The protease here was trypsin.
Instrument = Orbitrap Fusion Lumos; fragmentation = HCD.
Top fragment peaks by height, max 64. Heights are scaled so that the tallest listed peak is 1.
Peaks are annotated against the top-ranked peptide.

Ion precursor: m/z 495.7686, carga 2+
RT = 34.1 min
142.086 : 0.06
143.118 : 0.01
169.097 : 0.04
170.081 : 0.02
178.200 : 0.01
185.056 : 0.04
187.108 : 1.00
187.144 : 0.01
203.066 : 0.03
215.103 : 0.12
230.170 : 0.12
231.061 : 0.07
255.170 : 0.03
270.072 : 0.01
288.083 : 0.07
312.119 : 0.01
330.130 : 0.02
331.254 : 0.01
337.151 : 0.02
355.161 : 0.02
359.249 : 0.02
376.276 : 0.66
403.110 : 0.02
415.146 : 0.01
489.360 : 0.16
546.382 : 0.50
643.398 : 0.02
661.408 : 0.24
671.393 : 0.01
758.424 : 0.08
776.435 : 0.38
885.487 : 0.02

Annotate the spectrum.
376.28	y1 +K(tmt)
489.36	y2 +L
546.38	y3 +G
661.41	y4 +D
776.44	y5 +D
215.10	b2 +DV
330.13	b3 +D
359.25	y1-NH3
643.40	y4-H2O
758.42	y5-H2O
312.12	b3-H2O
187.11	a2
203.07	internal-DD-CO
231.06	internal-DD
288.08	internal-DDG
230.17	cleaved tag

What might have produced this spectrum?
DVDDGLK(tmt), probability 0.99